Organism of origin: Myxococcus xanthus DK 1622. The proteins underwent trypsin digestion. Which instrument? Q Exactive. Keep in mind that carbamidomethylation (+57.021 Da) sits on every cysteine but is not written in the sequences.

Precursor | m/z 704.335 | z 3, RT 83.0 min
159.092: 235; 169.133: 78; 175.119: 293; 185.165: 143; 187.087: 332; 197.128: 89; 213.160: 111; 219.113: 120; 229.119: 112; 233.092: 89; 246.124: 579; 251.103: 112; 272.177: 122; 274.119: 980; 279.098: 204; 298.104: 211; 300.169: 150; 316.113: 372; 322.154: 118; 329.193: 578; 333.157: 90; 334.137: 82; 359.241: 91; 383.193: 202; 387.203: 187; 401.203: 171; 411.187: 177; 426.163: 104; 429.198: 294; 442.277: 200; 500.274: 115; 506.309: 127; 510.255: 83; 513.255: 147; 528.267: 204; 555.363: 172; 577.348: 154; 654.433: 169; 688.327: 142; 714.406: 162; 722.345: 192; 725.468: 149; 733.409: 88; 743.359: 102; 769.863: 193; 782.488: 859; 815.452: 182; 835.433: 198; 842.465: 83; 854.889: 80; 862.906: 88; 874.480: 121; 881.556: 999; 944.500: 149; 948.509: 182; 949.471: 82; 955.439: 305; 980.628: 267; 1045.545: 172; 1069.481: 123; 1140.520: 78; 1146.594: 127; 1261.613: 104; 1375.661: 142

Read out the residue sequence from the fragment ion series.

The precursor is at m/z 704.335, its charge is 3+, and its neutral mass is 2109.983 Da.

In the y series, reading runs from the C-terminus and begins at water plus a proton (19.018):
y1 175.119: +156.101 = R
y3 359.241: +184.122 = maybe A + L/I; order not shown
y4 506.309: +147.068 = F
y5 577.348: +71.039 = A
y6 714.406: +137.058 = H
y7 815.452: +101.046 = T
y8 944.500: +129.048 = E
y9 1045.545: +101.045 = T
y10 1146.594: +101.049 = T
y11 1261.613: +115.019 = D
y12 1375.661: +114.048 = N
Gap from the last y ion to MH+: 735.33 = a stretch of undetermined residues

b series, read from the N-terminus, beginning at a proton (1.007):
b2 274.119: +273.112 = maybe C(+57.02) + L/I, or S + W; order not shown
b3 387.203: +113.084 = L/I

The complement of y 1375.661 lies 349.13 from b 387.203: maybe W + Y; order not shown

Result: [273.112 Da]L[349.13 Da]NDTTETHAF[184.122 Da]R, incomplete where a mass is shown. Each L may be isoleucine.

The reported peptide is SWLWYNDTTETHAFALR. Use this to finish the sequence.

The gap of 273.112 is SW, calculated 273.111.
The gap of 349.13 is WY, calculated 349.143.
The gap of 184.122 is AL, calculated 184.121.
Peptide mass: 2109.991 Da (calculated).

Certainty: almost certain
Peaks accounted for: 159.092 is imm. W, 175.119 is y1, 246.124 is a2, 274.119 is b2, 359.241 is y3, 387.203 is b3, 506.309 is y4, 577.348 is y5, 688.327 is y12²⁺, 714.406 is y6, 769.863 is y13²⁺, 815.452 is y7, 862.906 is y14²⁺, 944.500 is y8, 1045.545 is y9, 1146.594 is y10, 1261.613 is y11, 1375.661 is y12
Looks chimeric with: EADLVVGAVLIPGR/2 at m/z 704.91, with 316.113 is b3, 329.193 is y3, 429.198 is b4, 442.277 is y4, 528.267 is b5, 555.363 is y5, 654.433 is y6, 725.468 is y7, 782.488 is y8, 881.556 is y9, 980.628 is y10